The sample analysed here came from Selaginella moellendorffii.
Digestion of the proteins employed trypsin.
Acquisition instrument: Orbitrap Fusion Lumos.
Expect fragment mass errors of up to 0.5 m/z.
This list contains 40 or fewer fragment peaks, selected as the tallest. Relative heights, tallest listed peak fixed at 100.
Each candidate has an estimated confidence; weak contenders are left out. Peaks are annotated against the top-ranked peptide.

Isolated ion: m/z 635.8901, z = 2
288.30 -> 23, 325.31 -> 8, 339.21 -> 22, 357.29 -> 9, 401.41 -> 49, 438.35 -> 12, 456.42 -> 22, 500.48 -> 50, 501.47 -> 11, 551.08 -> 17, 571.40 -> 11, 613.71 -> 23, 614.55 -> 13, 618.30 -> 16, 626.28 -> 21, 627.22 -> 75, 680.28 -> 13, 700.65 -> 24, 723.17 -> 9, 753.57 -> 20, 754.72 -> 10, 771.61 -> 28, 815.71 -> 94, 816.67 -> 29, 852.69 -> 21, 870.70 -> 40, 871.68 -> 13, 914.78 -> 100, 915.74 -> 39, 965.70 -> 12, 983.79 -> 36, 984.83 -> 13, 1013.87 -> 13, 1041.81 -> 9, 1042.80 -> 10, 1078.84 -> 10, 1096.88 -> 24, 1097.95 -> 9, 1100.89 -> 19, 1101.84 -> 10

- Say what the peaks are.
  y2 = 288.30; y3 = 401.41; y4 = 500.48; y5 = 613.71; y6 = 700.65; y7 = 815.71; y8 = 914.78; y9 = 1013.87; y10 = 1100.89; y10²⁺ = 551.08; b4 = 357.29; b5 = 456.42; b6 = 571.40; b8 = 771.61; b9 = 870.70; b10 = 983.79; b11 = 1096.88; b8-H2O = 753.57; b9-H2O = 852.69; b10-H2O = 965.70; b11-H2O = 1078.84; parent-H2O²⁺ = 627.22; y4 13C = 501.47; b8-H2O 13C = 754.72; y7 13C = 816.67; b9 13C = 871.68; y8 13C = 915.74; b10 13C = 984.83; b11 13C = 1097.95; y10 13C = 1101.84

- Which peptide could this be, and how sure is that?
  1. GLSVVDSLVLLR | 99%